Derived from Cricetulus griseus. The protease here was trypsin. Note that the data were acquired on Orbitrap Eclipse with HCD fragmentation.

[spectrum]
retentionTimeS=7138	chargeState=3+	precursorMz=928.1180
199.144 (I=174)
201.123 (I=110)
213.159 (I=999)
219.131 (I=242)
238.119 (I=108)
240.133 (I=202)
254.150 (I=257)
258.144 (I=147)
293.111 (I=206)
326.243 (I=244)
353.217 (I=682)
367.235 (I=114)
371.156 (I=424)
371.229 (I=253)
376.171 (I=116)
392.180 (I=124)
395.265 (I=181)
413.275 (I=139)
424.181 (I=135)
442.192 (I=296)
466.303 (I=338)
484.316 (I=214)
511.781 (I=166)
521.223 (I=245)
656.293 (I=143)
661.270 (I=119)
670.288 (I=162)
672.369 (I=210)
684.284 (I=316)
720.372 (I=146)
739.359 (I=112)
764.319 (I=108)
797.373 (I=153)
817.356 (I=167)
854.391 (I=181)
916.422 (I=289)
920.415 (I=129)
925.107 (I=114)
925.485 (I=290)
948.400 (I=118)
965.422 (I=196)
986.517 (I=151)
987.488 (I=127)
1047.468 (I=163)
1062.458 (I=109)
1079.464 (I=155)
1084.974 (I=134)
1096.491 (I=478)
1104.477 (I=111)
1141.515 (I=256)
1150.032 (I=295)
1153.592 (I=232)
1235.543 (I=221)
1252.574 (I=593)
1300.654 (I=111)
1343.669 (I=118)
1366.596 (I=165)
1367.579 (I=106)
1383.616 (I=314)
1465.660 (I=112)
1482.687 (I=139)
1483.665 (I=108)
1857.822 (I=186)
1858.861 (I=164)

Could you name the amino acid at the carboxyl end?
L/I (leucine or isoleucine).

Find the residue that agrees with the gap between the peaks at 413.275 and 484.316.
Difference 71.041, in line with alanine (A) (residue mass 71.037).

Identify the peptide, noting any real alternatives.
VIISAPSADAPMFVMGVNQDKYDNSL [near certain]

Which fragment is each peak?
201.123 (y2-H2O), 213.159 (b2), 219.131 (y2), 326.243 (b3), 371.156 (PSAD internal), 376.171 (PMF internal), 395.265 (b4-H2O), 413.275 (b4), 442.192 (PSADA internal), 466.303 (b5-H2O), 484.316 (b5), 739.359 (y6), 854.391 (y7), 920.415 (y16-H2O++), 925.485 (b10), 965.422 (y8-NH3), 1079.464 (y9-NH3), 1096.491 (y9), 1141.515 (y21-NH3++), 1150.032 (y21++), 1153.592 (b12), 1235.543 (y11-NH3), 1252.574 (y11), 1300.654 (b13), 1366.596 (y12-NH3), 1383.616 (y12), 1465.660 (y13-NH3), 1482.687 (y13), 1857.822 (y16)

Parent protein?
Glyceraldehyde-3-phosphate dehydrogenase (GAPDH, P17244), residues 117 to 142 (not unique: other genes encoding it, 7).

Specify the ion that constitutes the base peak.
The peak at m/z 213.159 comes from b2, that is, the first 2 residues (VI), charge 1+.